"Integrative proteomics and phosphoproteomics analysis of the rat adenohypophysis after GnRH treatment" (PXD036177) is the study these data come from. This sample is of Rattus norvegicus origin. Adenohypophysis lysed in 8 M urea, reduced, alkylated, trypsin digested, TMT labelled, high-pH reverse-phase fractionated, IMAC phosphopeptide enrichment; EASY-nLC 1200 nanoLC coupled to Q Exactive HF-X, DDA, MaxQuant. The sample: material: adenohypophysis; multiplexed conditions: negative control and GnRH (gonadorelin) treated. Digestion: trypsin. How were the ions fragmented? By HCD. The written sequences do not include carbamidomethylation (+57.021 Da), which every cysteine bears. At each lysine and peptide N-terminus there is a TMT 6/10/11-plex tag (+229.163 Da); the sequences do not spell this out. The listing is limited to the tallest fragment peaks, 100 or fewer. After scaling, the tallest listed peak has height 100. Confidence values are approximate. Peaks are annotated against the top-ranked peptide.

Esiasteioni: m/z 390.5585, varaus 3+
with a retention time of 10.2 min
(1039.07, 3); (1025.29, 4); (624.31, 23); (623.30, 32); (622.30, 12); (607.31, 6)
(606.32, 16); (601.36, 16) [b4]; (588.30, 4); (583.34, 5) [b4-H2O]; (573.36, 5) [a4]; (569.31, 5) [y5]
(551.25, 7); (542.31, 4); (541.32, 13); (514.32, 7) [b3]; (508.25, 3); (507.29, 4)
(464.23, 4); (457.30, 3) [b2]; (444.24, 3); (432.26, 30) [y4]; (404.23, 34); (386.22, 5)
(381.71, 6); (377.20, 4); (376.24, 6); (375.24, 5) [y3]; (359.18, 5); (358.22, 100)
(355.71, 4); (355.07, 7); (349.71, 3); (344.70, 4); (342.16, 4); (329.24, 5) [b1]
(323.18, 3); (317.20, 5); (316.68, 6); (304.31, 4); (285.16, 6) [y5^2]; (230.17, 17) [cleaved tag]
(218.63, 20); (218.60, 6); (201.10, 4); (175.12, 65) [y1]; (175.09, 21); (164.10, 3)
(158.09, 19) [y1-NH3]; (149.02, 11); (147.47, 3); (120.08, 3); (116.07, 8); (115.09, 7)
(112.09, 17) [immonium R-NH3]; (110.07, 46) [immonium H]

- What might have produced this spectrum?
  VQGSHGLSR
Confidence: high, 99%

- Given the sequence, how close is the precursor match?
  The calculated value is m/z 390.5578, and the resulting error is +1.8 ppm.

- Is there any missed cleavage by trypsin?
  Zero missed sites.